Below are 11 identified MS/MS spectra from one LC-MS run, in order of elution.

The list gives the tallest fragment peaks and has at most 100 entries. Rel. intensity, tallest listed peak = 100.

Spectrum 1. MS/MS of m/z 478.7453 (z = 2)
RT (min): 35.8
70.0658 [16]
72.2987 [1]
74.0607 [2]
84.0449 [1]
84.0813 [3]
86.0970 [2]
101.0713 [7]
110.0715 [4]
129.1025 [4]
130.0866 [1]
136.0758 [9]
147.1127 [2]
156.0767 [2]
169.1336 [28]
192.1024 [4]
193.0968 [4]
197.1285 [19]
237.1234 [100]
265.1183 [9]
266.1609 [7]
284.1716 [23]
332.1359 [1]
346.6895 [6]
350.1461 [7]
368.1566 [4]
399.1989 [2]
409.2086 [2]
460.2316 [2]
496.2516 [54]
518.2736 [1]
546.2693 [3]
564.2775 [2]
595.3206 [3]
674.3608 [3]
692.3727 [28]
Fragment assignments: 147.1127 is y1 +K, 284.1716 is y2 +H, 399.1989 is y3 +D, 496.2516 is y4 +P, 595.3206 is y5 +V, 692.3727 is y6 +P, 346.6895 is y6++, 265.1183 is b2 +TY, 129.1025 is y1-H2O, 130.0866 is y1-NH3, 266.1609 is y2-H2O, 674.3608 is y6-H2O, 74.0607 is a1, 237.1234 is a2, 169.1336 is internal PV-CO, 197.1285 is internal PV, 350.1461 is internal PDH, 409.2086 is internal PVPD, 546.2693 is internal PVPDH, 70.0658 is imm(P), 84.0813 is imm(K-NH3), 110.0715 is imm(H), 136.0758 is imm(Y)
Interpretation: TYPVPDHK (near certain, 99%)
Mass error: -0.3 ppm
Neutral mass: 955.476 Da

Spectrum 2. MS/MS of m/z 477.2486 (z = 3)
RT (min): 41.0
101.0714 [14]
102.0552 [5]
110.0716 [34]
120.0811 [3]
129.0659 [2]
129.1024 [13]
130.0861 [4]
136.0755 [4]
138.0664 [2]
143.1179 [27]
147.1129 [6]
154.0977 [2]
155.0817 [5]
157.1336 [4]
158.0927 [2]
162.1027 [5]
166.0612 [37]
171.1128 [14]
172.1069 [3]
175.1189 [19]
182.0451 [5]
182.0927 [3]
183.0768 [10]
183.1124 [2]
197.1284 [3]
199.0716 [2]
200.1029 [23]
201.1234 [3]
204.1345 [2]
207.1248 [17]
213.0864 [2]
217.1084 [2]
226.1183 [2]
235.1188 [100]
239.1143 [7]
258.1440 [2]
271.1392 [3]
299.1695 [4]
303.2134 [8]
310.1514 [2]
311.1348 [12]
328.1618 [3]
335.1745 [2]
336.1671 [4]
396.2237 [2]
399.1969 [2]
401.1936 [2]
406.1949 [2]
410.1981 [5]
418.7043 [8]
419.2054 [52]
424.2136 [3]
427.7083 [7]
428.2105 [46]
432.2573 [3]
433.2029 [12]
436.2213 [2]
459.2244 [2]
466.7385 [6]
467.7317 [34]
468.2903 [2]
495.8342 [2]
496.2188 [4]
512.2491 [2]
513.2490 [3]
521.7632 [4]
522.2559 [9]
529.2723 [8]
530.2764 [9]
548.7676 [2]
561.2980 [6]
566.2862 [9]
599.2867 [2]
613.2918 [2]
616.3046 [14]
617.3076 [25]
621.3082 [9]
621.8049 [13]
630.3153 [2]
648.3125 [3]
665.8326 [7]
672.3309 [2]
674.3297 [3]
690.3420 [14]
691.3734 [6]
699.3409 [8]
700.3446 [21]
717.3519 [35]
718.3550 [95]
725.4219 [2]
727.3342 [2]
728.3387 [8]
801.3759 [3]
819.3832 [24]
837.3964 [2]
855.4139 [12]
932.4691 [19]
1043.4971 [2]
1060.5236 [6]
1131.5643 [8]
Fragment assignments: 175.1189 is y1 +R, 303.2134 is y2 +K, 432.2573 is y3 +E, 561.2980 is y4 +E, 690.3420 is y5 +E, 819.3832 is y6 +E, 410.1981 is y6++, 932.4691 is y7 +I, 466.7385 is y7++, 1060.5236 is y8 +Q, 1131.5643 is y9 +A, 566.2862 is y9++, 630.3153 is y10++ +Q, 665.8326 is y11++ +A, 171.1128 is b2 +VA, 299.1695 is b3 +Q, 158.0927 is y1-NH3, 672.3309 is y5-H2O, 801.3759 is y6-H2O, 401.1936 is y6-H2O++, 1043.4971 is y8-NH3, 521.7632 is y8-H2O++, 522.2559 is y8-NH3++, 621.3082 is y10-H2O++, 621.8049 is y10-NH3++, 143.1179 is a2, 271.1392 is internal AQA, 328.1618 is internal QAQ, 399.1969 is internal AQAQ, 101.0714 is imm(Q), 102.0552 is imm(E)
Interpretation: VAQAQIEEEEKR (near certain, 99%)
Mass error: +2.2 ppm
Neutral mass: 1428.724 Da

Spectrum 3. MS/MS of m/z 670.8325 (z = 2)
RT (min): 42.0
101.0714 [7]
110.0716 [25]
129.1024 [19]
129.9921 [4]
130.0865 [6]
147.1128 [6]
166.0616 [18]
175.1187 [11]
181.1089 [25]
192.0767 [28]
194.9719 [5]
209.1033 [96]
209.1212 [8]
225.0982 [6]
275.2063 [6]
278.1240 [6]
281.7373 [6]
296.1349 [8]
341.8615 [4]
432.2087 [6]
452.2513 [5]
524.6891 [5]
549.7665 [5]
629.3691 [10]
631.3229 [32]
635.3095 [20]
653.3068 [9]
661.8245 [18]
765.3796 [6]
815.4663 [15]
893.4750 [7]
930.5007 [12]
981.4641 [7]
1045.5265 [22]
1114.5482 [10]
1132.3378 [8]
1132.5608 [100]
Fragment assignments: 175.1187 is y1 +R, 629.3691 is y6, 815.4663 is y8 +SV, 930.5007 is y9 +D, 1045.5265 is y10 +D, 1132.5608 is y11 +S, 635.3095 is y12++ +H, 209.1033 is b2 +AH, 296.1349 is b3 +S, 1114.5482 is y11-H2O, 278.1240 is b3-H2O, 181.1089 is a2, 661.8245 is p-H2O++, 225.0982 is internal HS, 101.0714 is imm(Q), 110.0716 is imm(H)
Interpretation: AHSDDSVQAAAIR (near certain, 99%)
Mass error: +1.8 ppm
Neutral mass: 1339.650 Da

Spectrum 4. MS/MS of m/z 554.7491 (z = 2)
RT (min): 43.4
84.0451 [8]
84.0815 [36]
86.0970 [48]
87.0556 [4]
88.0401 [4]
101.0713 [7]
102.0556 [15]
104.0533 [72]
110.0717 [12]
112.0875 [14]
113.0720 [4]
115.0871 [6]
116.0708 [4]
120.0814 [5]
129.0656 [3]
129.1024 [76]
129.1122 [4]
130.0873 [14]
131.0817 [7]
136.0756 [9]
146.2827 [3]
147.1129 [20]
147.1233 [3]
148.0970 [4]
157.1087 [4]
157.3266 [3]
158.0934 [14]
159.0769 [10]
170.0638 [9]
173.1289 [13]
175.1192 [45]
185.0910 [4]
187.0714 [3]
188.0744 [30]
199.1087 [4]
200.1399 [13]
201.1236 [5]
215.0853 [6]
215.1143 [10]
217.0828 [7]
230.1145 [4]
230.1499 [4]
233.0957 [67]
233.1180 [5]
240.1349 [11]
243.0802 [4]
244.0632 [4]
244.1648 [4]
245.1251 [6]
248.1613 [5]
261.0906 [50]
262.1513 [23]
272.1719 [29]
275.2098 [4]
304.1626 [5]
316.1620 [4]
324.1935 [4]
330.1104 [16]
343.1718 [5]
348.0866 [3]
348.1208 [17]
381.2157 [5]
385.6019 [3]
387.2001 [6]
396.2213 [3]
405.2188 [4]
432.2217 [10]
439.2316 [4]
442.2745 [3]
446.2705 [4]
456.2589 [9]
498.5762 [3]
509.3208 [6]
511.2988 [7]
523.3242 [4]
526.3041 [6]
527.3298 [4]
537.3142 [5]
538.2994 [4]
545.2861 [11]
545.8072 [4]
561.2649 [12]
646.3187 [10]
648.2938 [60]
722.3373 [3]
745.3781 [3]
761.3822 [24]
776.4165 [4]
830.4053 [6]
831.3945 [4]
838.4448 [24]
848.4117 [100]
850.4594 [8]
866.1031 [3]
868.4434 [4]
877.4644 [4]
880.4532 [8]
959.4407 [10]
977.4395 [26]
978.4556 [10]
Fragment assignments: 175.1192 is y1 +R, 304.1626 is y2 +E, 432.2217 is y3 +Q, 561.2649 is y4 +E, 648.2938 is y5 +S, 761.3822 is y6 +L, 848.4117 is y7 +S, 977.4395 is y8 +E, 261.0906 is b2 +ME, 348.1208 is b3 +S, 157.1087 is y1-H2O, 158.0934 is y1-NH3, 830.4053 is y7-H2O, 831.3945 is y7-NH3, 959.4407 is y8-H2O, 243.0802 is b2-H2O, 330.1104 is b3-H2O, 233.0957 is a2, 173.1289 is internal SL-CO, 201.1236 is internal SL, 217.0828 is internal ES, 84.0451 is imm(E-H2O), 86.0970 is imm(L/I), 101.0713 is imm(Q), 102.0556 is imm(E), 104.0533 is imm(M), 112.0875 is imm(R-NH3), 129.1122 is imm(R)
Interpretation: MESLSEQER (near certain, 99%)
Mass error: -2.7 ppm
Neutral mass: 1107.484 Da

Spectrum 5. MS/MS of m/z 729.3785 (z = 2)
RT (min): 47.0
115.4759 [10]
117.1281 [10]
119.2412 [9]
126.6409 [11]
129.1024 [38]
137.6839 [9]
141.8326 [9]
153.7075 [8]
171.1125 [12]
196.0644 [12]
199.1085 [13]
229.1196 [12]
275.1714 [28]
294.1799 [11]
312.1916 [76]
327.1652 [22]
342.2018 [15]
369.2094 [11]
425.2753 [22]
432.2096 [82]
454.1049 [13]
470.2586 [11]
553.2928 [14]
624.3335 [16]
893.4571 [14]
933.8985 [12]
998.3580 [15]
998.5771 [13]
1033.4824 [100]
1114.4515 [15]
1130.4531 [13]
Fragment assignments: 1033.4824 is y9, 199.1085 is b2 +TP, 312.1916 is b3 +L, 425.2753 is b4 +I, 129.1024 is y1-H2O, 294.1799 is b3-H2O, 171.1125 is a2
Interpretation: TPLIPSDEKNDTK (very likely, 90%)
Mass error: +1.0 ppm
Neutral mass: 1456.742 Da

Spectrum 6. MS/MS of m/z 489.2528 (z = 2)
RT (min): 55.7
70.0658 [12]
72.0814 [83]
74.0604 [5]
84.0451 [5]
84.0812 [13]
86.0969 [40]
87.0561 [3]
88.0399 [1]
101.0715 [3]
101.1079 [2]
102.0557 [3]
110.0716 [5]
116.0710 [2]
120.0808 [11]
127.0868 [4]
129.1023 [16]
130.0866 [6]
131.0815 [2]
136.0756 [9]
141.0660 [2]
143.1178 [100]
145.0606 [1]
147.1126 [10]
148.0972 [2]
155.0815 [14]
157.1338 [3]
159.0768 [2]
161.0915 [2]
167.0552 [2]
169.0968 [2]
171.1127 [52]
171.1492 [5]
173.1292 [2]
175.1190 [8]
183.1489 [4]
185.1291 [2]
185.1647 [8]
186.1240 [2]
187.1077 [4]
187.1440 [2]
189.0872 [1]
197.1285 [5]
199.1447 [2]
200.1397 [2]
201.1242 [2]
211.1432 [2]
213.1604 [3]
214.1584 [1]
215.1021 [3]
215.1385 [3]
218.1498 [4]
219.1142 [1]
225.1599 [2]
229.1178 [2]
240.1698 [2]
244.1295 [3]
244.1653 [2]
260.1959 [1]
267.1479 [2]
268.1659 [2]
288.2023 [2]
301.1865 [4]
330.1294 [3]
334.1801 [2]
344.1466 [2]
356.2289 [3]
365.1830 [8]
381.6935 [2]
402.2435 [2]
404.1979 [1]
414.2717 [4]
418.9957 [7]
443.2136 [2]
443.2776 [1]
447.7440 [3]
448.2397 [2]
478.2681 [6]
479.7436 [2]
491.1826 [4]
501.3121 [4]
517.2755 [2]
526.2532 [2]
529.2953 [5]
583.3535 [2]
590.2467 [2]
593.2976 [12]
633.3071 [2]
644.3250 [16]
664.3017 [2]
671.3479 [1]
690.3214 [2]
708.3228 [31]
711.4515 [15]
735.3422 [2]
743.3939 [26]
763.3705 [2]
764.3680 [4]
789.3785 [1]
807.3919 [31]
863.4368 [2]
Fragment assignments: 147.1126 is y1 +K, 218.1498 is y2 +A, 365.1830 is y3 +M[Oxidation], 478.2681 is y4 +L, 593.2976 is y5 +D, 708.3228 is y6 +D, 807.3919 is y7 +V, 404.1979 is y7++, 171.1127 is b2 +AV, 129.1023 is y1-H2O, 130.0866 is y1-NH3, 200.1397 is y2-H2O, 201.1242 is y2-NH3, 301.1865 is y3-CH4SO, 414.2717 is y4-CH4SO, 529.2953 is y5-CH4SO, 644.3250 is y6-CH4SO, 743.3939 is y7-CH4SO, 789.3785 is y7-H2O, 143.1178 is a2, 171.1492 is internal VV-CO, 187.1077 is internal VD-CO, 199.1447 is internal VV, 215.1021 is internal VD, 229.1178 is internal DL, 330.1294 is internal VDD, 344.1466 is internal DDL, 443.2136 is internal VDDL, 491.1826 is internal DDLM[Oxidation], 72.0814 is imm(V), 84.0812 is imm(K-NH3), 86.0969 is imm(L/I), 88.0399 is imm(D), 101.1079 is imm(K)
Interpretation: AVVDDLM[Oxidation]AK (near certain, 99%)
Mass error: +1.1 ppm
Neutral mass: 976.491 Da

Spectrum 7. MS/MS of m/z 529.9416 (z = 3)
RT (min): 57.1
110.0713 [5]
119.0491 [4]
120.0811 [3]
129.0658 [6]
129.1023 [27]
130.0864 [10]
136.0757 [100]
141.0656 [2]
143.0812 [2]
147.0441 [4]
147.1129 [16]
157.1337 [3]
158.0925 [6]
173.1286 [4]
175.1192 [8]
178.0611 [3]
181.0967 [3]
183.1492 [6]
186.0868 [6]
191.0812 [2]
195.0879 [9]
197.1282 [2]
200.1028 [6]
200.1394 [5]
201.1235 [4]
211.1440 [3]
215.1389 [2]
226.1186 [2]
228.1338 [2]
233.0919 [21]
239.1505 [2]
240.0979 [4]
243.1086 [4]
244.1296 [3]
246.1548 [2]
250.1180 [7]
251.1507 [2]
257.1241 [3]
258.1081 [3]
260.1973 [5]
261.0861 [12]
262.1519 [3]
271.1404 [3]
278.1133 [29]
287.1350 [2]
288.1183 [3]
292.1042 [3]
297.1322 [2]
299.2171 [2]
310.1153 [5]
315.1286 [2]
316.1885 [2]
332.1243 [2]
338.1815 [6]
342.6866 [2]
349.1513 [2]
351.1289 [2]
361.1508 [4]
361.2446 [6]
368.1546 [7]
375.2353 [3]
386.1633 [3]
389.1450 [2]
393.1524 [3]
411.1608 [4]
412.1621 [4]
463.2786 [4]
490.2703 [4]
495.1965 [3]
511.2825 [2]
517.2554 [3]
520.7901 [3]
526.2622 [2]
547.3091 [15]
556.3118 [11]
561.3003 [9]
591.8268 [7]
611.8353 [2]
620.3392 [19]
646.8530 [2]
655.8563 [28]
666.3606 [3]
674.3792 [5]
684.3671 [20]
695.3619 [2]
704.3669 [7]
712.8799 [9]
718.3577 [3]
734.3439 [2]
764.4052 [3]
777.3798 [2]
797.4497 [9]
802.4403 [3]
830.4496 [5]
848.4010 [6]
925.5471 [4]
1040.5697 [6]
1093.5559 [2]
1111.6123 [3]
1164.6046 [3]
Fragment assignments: 147.1129 is y1 +K, 260.1973 is y2 +L, 361.2446 is y3 +T, 547.3091 is y5 +GE, 684.3671 is y6 +H, 342.6866 is y6++, 797.4497 is y7 +I, 925.5471 is y8 +K, 463.2786 is y8++, 1040.5697 is y9 +D, 520.7901 is y9++, 1111.6123 is y10 +A, 556.3118 is y10++, 591.8268 is y11++ +A, 620.3392 is y12++ +G, 655.8563 is y13++ +A, 712.8799 is y14++ +N, 278.1133 is b2 +YN, 349.1513 is b3 +A, 129.1023 is y1-H2O, 130.0864 is y1-NH3, 666.3606 is y6-H2O, 646.8530 is y13-H2O++, 704.3669 is y14-NH3++, 261.0861 is b2-NH3, 332.1243 is b3-NH3, 389.1450 is b4-NH3, 250.1180 is a2, 129.0658 is internal AG, 143.0812 is internal AA, 158.0925 is internal NA-CO, 186.0868 is internal NA, 195.0879 is internal HG, 197.1282 is internal TL-H2O, 200.1028 is internal AGA, 215.1389 is internal TL, 243.1086 is internal NAG, 244.1296 is internal DK, 251.1507 is internal IH, 258.1081 is internal AAD, 271.1404 is internal AGAA, 288.1183 is internal GET, 315.1286 is internal GAAD, 110.0713 is imm(H), 136.0757 is imm(Y)
Interpretation: YNAGAADKIHGETLK (near certain, 99%)
Mass error: -1.4 ppm
Neutral mass: 1586.803 Da

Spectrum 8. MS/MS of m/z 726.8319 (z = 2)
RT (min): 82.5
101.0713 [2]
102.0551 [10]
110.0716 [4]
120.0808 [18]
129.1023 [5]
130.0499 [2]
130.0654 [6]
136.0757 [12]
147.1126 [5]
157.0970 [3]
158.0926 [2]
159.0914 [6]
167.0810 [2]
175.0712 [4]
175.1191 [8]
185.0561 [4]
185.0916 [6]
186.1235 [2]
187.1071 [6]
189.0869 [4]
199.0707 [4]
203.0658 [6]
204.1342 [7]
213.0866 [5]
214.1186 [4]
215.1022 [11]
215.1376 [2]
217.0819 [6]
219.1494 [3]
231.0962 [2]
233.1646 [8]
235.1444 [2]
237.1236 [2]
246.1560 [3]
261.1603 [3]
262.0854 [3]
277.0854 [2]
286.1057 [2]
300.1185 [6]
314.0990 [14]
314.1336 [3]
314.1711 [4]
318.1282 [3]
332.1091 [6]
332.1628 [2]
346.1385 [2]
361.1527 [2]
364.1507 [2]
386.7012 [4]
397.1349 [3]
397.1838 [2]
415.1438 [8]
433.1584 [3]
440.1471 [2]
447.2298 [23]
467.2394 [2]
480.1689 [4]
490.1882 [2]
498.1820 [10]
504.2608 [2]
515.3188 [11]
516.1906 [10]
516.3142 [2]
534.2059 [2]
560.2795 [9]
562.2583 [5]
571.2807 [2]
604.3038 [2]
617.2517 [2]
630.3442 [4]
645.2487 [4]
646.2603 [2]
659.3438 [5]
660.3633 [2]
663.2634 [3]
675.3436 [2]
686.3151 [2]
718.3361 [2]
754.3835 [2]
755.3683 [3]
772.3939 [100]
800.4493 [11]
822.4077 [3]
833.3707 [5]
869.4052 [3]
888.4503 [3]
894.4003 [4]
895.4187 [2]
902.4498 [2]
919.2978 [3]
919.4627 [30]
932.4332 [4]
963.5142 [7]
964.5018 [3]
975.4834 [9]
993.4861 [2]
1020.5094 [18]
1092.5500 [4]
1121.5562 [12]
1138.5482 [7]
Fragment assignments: 175.1191 is y1 +R, 447.2298 is y4 +GNT, 562.2583 is y5 +D, 675.3436 is y6 +L, 772.3939 is y7 +P, 386.7012 is y7++, 919.4627 is y8 +F, 1020.5094 is y9 +T, 1121.5562 is y10 +T, 203.0658 is b2 +DS, 332.1091 is b3 +E, 433.1584 is b4 +T, 534.2059 is b5 +T, 158.0926 is y1-NH3, 754.3835 is y7-H2O, 755.3683 is y7-NH3, 185.0561 is b2-H2O, 314.0990 is b3-H2O, 415.1438 is b4-H2O, 516.1906 is b5-H2O, 663.2634 is b6-H2O, 175.0712 is a2, 189.0869 is internal SE-CO, 199.0707 is internal SE-H2O, 213.0866 is internal ET-H2O, 217.0819 is internal SE, 231.0962 is internal ET, 300.1185 is internal SET-H2O, 318.1282 is internal SET, 102.0551 is imm(E), 120.0808 is imm(F)
Interpretation: DSETTFPLDGNTR (near certain, 99%)
Mass error: -2.5 ppm
Neutral mass: 1451.649 Da

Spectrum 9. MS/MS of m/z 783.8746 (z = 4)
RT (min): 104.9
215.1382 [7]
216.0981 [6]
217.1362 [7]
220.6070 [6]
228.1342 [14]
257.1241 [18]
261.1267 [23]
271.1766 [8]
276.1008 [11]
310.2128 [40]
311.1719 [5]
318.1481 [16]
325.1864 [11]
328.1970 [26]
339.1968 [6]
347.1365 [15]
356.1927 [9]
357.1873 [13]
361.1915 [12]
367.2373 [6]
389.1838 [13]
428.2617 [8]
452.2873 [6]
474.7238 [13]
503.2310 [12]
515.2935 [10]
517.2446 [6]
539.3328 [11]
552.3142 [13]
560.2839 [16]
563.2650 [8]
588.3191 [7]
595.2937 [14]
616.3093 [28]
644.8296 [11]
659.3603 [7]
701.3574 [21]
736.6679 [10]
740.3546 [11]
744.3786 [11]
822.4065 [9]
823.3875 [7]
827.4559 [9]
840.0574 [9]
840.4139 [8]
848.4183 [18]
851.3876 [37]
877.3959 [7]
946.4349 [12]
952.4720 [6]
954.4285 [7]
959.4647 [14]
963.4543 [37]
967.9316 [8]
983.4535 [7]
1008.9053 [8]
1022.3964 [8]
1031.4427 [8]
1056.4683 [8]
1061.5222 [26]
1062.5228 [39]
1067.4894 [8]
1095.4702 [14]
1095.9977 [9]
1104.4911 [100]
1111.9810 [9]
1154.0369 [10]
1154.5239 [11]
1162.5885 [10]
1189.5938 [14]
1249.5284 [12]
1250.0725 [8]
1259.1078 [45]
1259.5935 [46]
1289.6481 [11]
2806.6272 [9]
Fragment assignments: 563.2650 is y5, 822.4065 is y7 +MK, 959.4647 is y8 +H, 877.3959 is y15++, 1104.4911 is y19++, 736.6679 is y19+++, 1154.0369 is y20++ +V, 1259.1078 is y22++ +PL, 261.1267 is b2 +IM[Oxidation], 318.1481 is b3 +G, 389.1838 is b4 +A, 517.2446 is b6 +AG, 616.3093 is b7 +V, 1056.4683 is y9-H2O, 1095.4702 is y19-H2O++, 1095.9977 is y19-NH3++, 1250.0725 is y22-H2O++, 325.1864 is b4-CH4SO, 552.3142 is b7-CH4SO, 361.1915 is a4, 588.3191 is a7, 228.1342 is internal AGV, 257.1241 is internal GAAG, 276.1008 is internal M[Oxidation]GA, 310.2128 is internal VPL, 347.1365 is internal M[Oxidation]GAA, 367.2373 is internal GVPL
Interpretation: IM[Oxidation]GAAGVPLVPGYHGHEQDIDHMKSEAEK (very likely, 90%)
Mass error: -3.6 ppm
Neutral mass: 3131.469 Da

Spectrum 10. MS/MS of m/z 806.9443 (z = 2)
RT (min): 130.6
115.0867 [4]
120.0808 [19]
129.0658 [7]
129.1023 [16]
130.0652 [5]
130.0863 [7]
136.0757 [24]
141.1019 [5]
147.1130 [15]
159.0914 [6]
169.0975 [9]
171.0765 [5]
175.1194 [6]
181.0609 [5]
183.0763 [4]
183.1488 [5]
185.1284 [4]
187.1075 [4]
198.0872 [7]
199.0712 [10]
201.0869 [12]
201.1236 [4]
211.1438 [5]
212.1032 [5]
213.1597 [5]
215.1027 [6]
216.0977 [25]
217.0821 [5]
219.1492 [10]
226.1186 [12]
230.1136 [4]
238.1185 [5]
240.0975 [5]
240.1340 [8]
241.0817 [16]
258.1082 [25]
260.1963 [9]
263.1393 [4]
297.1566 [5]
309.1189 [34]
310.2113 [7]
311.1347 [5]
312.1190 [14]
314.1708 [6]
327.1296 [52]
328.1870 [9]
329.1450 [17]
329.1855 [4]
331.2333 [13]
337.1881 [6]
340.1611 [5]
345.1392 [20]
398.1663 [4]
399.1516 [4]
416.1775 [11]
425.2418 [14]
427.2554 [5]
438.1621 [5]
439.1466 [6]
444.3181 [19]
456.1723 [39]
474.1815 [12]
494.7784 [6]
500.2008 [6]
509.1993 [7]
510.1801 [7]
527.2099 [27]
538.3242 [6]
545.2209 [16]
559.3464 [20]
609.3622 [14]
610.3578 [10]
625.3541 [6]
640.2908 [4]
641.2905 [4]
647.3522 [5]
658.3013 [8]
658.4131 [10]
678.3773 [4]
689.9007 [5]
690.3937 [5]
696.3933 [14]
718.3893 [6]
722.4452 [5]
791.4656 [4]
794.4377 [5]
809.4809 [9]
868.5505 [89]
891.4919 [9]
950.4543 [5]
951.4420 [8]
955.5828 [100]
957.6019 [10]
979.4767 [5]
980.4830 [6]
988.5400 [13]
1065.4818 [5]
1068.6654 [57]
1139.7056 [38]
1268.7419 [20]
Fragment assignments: 147.1130 is y1 +K, 260.1963 is y2 +L, 331.2333 is y3 +A, 444.3181 is y4 +L, 559.3464 is y5 +D, 658.4131 is y6 +V, 868.5505 is y8 +PL, 955.5828 is y9 +S, 1068.6654 is y10 +L, 1139.7056 is y11 +A, 1268.7419 is y12 +E, 217.0821 is b2 +ES, 345.1392 is b3 +Q, 474.1815 is b4 +E, 545.2209 is b5 +A, 658.3013 is b6 +L, 129.1023 is y1-H2O, 130.0863 is y1-NH3, 689.9007 is y13-H2O++, 690.3937 is y13-NH3++, 199.0712 is b2-H2O, 327.1296 is b3-H2O, 456.1723 is b4-H2O, 527.2099 is b5-H2O, 640.2908 is b6-H2O, 183.0763 is internal EA-H2O, 183.1488 is internal PL-CO, 185.1284 is internal AL, 187.1075 is internal VD-CO, 198.0872 is internal SQ-H2O, 201.0869 is internal EA, 201.1236 is internal LS, 211.1438 is internal PL, 213.1597 is internal LV, 215.1027 is internal VD, 216.0977 is internal SQ, 230.1136 is internal QE-CO, 240.0975 is internal QE-H2O, 258.1082 is internal QE, 310.2113 is internal PLV, 311.1347 is internal QEA-H2O, 314.1708 is internal EAL, 328.1870 is internal LVD, 329.1450 is internal QEA, 416.1775 is internal SQEA, 425.2418 is internal PLVD, 538.3242 is internal PLVDL, 609.3622 is internal PLVDLA
Interpretation: ESQEALSPLVDLALK (near certain, 99%)
Mass error: +1.3 ppm
Neutral mass: 1611.874 Da

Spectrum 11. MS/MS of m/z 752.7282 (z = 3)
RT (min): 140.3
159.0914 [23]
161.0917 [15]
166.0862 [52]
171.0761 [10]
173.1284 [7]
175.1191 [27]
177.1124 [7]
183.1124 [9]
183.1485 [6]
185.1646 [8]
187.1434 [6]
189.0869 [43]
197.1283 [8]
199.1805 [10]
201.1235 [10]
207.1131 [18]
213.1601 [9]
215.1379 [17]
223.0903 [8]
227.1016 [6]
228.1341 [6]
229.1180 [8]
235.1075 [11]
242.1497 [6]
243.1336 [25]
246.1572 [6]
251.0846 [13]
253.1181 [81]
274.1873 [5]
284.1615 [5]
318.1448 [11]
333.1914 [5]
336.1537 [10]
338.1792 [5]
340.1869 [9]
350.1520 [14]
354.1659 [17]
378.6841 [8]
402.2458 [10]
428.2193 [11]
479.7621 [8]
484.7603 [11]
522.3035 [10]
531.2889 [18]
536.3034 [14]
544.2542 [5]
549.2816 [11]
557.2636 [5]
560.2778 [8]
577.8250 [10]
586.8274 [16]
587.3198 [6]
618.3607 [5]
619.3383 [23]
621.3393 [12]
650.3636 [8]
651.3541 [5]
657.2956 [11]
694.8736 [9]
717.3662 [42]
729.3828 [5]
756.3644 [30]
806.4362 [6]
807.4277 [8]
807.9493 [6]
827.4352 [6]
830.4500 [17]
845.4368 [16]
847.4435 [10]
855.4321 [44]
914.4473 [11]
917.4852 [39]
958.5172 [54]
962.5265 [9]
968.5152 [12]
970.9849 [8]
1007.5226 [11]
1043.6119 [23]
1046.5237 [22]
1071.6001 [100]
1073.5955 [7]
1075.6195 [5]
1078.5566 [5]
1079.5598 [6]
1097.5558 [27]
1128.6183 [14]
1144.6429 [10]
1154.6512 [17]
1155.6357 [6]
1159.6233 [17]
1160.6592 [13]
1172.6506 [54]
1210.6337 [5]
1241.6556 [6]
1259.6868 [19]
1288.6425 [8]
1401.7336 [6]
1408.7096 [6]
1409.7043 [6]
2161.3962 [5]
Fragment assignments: 175.1191 is y1 +R, 274.1873 is y2 +V, 402.2458 is y3 +Q, 531.2889 is y4 +E, 717.3662 is y5 +W, 830.4500 is y6 +I, 917.4852 is y7 +S, 1046.5237 is y8 +E, 1159.6233 is y9 +L, 1288.6425 is y10 +E, 1401.7336 is y11 +L, 428.2193 is b4, 657.2956 is b6 +DN, 756.3644 is b7 +V, 378.6841 is b7++, 855.4321 is b8 +V, 968.5152 is b9 +L, 484.7603 is b9++, 1097.5558 is b10 +E, 549.2816 is b10++, 1210.6337 is b11 +L, 1079.5598 is b10-H2O, 1408.7096 is b13-H2O, 1409.7043 is b13-NH3, 827.4352 is a8, 159.0914 is imm(W)
Interpretation: RPSSDNVVLELESIWEQVR (near certain, 99%)
Mass error: +3.6 ppm
Neutral mass: 2255.163 Da

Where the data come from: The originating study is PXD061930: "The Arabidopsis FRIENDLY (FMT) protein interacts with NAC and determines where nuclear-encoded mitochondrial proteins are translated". Sample origin: Arabidopsis thaliana. The peptides come from proteins digested with trypsin. Which instrument? Q Exactive Plus.